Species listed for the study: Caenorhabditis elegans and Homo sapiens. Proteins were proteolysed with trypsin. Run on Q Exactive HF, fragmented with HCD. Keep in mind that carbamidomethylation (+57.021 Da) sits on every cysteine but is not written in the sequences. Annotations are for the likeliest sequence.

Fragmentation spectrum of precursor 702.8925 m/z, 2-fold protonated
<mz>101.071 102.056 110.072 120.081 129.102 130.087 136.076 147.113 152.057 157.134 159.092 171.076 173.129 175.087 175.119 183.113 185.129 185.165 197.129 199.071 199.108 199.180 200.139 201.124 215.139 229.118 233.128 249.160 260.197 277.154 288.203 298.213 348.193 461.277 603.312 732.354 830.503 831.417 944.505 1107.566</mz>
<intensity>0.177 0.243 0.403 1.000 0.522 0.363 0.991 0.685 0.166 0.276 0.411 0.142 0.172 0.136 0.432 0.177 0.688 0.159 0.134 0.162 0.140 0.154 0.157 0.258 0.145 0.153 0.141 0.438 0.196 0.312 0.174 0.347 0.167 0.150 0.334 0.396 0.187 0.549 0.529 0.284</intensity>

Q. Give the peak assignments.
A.
  102.056 E immonium
  136.076 Y immonium
  157.134 a2+
  175.119 y1+
  185.129 b2+
  201.124 int. VE-CO
  229.118 int. VE
  249.160 int. LY-CO
  277.154 int. LY
  288.203 y2+
  298.213 b3+
  348.193 int. ALY
  461.277 b4+
  603.312 y5+
  732.354 y6+
  831.417 y7+
  944.505 y8+
  1107.566 y9+

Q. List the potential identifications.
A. LALYLVEGEELR - 0.99